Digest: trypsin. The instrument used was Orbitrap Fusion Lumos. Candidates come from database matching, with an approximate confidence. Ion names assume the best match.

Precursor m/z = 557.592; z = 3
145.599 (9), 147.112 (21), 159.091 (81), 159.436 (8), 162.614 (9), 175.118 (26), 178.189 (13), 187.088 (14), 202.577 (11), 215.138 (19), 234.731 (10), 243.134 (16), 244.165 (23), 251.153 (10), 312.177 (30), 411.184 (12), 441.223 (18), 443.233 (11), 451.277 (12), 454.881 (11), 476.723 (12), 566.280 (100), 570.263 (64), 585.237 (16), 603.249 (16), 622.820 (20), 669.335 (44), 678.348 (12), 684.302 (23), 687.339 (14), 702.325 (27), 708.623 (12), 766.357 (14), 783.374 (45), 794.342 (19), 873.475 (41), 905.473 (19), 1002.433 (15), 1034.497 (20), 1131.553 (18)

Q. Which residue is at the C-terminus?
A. Arginine (R)

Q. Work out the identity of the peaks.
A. 175.118 (y1 +R) | 312.177 (y2 +H) | 441.223 (y3 +E) | 570.263 (y4 +E) | 669.335 (y5 +V) | 783.374 (y6 +N) | 603.249 (b6) | 702.325 (b7 +V) | 1002.433 (b9 +WN) | 766.357 (y6-NH3) | 476.723 (y7-NH3(2+)) | 585.237 (b6-H2O) | 684.302 (b7-H2O) | 159.091 (imm(W))

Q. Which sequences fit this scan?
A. GYHGSTVWNVEEHR
Conf.: near certain

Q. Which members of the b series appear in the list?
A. b6, b7 and b9.